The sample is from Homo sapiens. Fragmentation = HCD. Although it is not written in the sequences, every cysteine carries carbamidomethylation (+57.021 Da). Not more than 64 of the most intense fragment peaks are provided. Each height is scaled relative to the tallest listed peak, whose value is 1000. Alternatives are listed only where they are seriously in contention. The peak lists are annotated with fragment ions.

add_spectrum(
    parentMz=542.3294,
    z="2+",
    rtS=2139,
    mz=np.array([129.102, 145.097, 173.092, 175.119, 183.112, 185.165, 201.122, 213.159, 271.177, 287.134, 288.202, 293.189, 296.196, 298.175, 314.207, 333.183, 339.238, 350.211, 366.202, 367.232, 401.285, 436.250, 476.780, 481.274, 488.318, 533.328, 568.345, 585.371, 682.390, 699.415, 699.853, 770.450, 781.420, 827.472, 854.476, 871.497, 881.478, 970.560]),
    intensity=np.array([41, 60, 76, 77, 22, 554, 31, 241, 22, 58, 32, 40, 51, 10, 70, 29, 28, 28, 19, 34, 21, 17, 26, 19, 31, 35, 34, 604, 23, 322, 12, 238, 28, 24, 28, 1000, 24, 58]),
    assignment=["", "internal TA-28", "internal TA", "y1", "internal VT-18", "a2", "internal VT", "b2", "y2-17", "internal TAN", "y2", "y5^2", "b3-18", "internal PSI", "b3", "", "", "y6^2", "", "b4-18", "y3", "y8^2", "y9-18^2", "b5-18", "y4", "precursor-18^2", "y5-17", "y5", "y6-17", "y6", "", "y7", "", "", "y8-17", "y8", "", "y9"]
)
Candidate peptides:
1) LVTANPSIIR - 99%
Modified residues: none
Formula: C48H86N14O14
Calculated monoisotopic mass: 1082.6448 Da
Precursor error: -0.5 ppm
Cleavages seen: 9 of 9
Measured neutral mass: 1082.644 Da